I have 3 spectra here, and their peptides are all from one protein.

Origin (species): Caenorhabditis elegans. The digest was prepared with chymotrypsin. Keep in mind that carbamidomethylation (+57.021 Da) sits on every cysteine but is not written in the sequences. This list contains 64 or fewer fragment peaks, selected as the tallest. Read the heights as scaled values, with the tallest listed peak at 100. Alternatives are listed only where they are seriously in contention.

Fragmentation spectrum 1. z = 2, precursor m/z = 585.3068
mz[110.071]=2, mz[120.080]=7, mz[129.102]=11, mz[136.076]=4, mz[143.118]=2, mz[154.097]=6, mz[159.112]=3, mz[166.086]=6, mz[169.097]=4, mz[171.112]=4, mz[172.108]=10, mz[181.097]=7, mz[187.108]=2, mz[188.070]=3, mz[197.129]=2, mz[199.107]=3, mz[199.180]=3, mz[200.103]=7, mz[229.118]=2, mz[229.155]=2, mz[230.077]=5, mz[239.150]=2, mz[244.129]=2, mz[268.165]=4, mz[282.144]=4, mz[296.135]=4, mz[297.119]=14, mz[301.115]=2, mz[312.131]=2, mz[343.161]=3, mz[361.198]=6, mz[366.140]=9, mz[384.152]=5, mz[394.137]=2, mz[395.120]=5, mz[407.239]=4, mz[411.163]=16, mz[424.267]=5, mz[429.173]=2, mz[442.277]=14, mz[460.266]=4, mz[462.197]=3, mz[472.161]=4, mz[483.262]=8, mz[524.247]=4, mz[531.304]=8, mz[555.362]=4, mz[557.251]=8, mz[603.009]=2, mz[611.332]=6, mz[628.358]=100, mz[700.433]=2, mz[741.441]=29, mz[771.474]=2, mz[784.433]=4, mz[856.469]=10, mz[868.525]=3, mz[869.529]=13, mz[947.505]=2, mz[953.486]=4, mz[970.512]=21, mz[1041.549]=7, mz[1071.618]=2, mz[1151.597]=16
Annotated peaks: int(AV-CO) at 143.118, int(PA) at 169.097, int(AV) at 171.112, a2 at 172.108, b2 at 200.103, int(DL) at 229.118, int(ND) at 230.077, int(PAV) at 268.165, b3-H2O at 296.135, b3-NH3 at 297.119, int(AND) at 301.115, int(NDL) at 343.161, y2 at 361.198, b4-H2O at 411.163, int(PAVR) at 424.267, b4 at 429.173, y3 at 460.266, b9 2+ at 483.262, b5-H2O at 524.247, y4 at 531.304, y5-NH3 at 611.332, y5 at 628.358, y6 at 741.441, y7 at 856.469, b9-H2O at 947.505, y8-NH3 at 953.486, y8 at 970.512, y9 at 1041.549
Top hit: QANDLPAVRW
Conf.: 0.99
Alternative assignments: none

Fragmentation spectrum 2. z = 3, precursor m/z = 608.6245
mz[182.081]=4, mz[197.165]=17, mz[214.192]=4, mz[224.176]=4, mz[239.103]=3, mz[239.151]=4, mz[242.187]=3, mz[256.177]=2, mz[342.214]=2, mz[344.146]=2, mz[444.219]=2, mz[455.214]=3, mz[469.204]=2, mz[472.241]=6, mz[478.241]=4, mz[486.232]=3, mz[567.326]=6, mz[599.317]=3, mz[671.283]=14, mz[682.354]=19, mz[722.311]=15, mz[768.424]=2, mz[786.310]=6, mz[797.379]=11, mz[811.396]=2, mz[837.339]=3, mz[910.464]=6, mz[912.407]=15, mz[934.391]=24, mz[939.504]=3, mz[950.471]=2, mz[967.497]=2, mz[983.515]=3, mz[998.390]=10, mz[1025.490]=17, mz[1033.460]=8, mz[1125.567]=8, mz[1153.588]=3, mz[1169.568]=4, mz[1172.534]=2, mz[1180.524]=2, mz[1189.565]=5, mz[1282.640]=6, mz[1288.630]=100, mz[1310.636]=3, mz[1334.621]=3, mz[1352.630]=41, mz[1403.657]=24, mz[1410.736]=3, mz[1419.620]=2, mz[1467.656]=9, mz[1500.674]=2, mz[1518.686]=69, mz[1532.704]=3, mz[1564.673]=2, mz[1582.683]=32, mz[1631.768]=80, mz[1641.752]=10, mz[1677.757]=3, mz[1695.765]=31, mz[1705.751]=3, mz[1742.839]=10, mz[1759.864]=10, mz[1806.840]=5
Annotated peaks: y1 at 182.081, a2 at 214.192, b2-H2O at 224.176, y2 at 239.103, b2 at 242.187, int(IDD) at 344.146, b4-NH3 at 455.214, b4 at 472.241, y4-CH4SO at 478.241, int(DDVR) at 486.232, y5 at 671.283, y6-CH4SO at 722.311, y6 at 786.310, y7-CH4SO at 837.339, y8-CH4SO at 934.391, y8 at 998.390, y9-CH4SO at 1033.460, b10 at 1153.588, y10-CH4SO at 1189.565, b11 at 1282.640, y11-CH4SO at 1288.630, y11-H2O at 1334.621, y11 at 1352.630, y12-CH4SO at 1403.657, y12 at 1467.656, y13-CH4SO at 1518.686, y13-H2O at 1564.673, y13 at 1582.683, y14-CH4SO at 1631.768, y14-H2O at 1677.757, y14 at 1695.765
Top hit: KIDDVRVPDDERM[+15.9949]GY
Conf.: 0.99
Alternative assignments: none

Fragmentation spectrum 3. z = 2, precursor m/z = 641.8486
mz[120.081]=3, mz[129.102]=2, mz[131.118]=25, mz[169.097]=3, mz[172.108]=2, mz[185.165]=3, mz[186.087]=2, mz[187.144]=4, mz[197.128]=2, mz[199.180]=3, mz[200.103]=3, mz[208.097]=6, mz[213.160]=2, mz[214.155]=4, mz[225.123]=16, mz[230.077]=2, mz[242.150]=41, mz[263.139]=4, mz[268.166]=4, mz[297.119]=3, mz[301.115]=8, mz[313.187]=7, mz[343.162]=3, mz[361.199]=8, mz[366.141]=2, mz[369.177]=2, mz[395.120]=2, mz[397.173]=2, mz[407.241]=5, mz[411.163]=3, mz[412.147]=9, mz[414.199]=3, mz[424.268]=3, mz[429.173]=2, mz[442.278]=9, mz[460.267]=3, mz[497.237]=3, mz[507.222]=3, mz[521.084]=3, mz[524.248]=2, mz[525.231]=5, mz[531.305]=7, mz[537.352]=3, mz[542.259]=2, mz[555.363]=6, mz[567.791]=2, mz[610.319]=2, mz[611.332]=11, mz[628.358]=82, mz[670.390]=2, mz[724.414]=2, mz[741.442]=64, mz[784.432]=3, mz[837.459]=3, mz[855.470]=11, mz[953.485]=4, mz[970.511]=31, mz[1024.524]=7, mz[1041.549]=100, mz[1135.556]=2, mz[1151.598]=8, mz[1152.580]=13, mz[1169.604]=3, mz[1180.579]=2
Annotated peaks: int(PA) at 169.097, int(QA-CO) at 172.108, int(AN) at 186.087, int(QA) at 200.103, a2 at 214.155, b2-NH3 at 225.123, int(ND) at 230.077, b2 at 242.150, int(PAV) at 268.166, int(AND) at 301.115, b3 at 313.187, int(NDL) at 343.162, y2 at 361.199, int(ANDL) at 414.199, int(PAVR) at 424.268, int(QAND) at 429.173, y3 at 460.267, b5-H2O at 524.248, b5-NH3 at 525.231, y4 at 531.305, b5 at 542.259, y5-NH3 at 611.332, y5 at 628.358, y6-NH3 at 724.414, y6 at 741.442, y8-NH3 at 953.485, y8 at 970.511, y9-NH3 at 1024.524, y9 at 1041.549, y10-H2O at 1151.598, y10-NH3 at 1152.580, y10 at 1169.604
Top hit: LQANDLPAVRW
Conf.: 0.99
Alternative assignments: none

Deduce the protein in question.
T-complex protein 1 subunit epsilon (cct-5, P47209).

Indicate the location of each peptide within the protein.
LQANDLPAVRW (313-323), QANDLPAVRW (314-323), KIDDVRVPDDERMGY (528-542).

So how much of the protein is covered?
5% (26 of 542 residues).